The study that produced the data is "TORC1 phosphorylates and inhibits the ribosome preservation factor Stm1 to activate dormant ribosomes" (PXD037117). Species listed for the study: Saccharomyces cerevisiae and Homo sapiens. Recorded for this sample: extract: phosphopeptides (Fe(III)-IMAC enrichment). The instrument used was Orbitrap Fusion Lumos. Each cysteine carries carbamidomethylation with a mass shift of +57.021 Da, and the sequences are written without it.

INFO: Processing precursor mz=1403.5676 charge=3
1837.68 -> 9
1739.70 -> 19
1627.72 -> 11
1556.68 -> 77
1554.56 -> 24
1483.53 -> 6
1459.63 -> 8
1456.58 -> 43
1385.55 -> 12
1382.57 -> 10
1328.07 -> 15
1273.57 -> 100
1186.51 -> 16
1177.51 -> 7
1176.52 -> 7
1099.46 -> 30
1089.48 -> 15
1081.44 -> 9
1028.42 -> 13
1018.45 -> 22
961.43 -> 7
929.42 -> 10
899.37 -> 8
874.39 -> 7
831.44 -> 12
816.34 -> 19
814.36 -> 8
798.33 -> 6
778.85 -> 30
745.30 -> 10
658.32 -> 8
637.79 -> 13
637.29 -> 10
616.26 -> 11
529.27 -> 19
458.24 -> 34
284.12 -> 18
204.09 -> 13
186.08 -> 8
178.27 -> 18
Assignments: none
Likeliest peptide: not identified
Measured neutral mass: 4207.681 Da